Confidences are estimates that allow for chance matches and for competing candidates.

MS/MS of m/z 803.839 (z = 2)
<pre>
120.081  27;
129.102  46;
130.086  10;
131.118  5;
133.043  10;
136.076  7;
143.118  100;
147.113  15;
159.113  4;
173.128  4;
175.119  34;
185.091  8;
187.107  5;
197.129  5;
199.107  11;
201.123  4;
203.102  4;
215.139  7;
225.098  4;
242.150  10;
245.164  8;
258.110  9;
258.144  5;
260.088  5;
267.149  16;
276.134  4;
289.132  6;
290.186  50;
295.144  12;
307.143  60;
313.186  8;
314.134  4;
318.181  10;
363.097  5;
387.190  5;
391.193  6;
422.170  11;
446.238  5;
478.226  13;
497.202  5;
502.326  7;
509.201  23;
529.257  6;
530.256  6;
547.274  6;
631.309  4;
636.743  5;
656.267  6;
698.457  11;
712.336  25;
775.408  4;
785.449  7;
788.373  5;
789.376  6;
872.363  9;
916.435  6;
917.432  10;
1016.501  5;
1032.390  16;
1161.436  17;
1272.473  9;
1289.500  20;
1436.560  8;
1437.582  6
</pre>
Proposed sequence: [+57.0215]-LFQEC[+57.0215]C[+57.0215]PHSTDR [0.80]
Assignments: Imm-F 120.081 | Imm-C(cam) 133.043 | a1 143.118 | y1 175.119 | internal HS 225.098 | internal QE 258.110 | internal FQ 276.134 | a2 290.186 | b2 318.181 | y3 391.193 | b3 446.238 | y4 478.226 | y10-NH3++ 636.743 | y6 712.336 | y7 872.363 | y8 1032.390 | y9 1161.436 | y10-NH3 1272.473 | y10 1289.500 | y11 1436.560

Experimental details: The sample material stems from Homo sapiens. Conditions of this sample: strain: UM-UC-3; material: cultured cells; genotype: empty vector control; health: urothelial carcinoma; medium: DMEM GlutaMAX with 10% fetal calf serum. Digestion was done with trypsin. Acquired on Q Exactive with HCD.